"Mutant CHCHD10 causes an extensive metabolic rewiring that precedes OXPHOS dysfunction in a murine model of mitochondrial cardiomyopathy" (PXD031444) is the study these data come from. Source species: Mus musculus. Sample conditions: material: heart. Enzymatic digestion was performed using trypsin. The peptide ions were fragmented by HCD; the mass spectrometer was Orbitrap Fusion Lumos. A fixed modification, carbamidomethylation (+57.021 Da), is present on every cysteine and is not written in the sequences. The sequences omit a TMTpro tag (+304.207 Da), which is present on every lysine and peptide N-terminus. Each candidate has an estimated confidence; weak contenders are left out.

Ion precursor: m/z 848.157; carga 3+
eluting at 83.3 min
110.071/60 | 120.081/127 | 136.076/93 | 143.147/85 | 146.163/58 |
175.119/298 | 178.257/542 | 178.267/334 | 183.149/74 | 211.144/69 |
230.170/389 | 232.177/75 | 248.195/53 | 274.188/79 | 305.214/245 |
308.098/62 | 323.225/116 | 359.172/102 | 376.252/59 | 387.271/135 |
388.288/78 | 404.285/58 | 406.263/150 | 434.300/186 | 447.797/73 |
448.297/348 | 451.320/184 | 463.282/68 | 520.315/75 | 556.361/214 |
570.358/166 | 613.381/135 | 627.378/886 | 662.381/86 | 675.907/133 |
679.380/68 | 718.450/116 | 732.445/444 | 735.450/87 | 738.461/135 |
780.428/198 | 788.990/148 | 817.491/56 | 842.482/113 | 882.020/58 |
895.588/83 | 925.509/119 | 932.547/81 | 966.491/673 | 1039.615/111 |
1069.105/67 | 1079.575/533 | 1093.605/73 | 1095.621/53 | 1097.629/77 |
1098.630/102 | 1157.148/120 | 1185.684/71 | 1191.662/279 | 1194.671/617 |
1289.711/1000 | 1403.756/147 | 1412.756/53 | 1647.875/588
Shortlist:
1. TGKPFNPLLGETYELVR | 99%
Mods: only the fixed ones | Elemental formula: C105[13C]14H190N24[15N]4O32 | Theoretical neutral mass: 2541.4452 Da | Explained intensity: 59% | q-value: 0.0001
Marked peaks:
120.081  Imm-F
136.076  Imm-Y
175.119  y1
183.149  int. PL-CO
211.144  int. PL
274.188  y2
305.214  intact tag
359.172  int. PFN
387.271  y3
406.263  b1
448.297  b3 2+
463.282  b2
570.358  b5 2+
627.378  b6 2+
675.907  b7 2+
679.380  y5
732.445  b8 2+
780.428  y6
788.990  b9 2+
842.482  p-NH3 3+
882.020  b11 2+
895.588  b3
932.547  b12 2+
966.491  y8
1069.105  y16 2+
1079.575  y9
1289.711  y11
1403.756  y12
1647.875  y14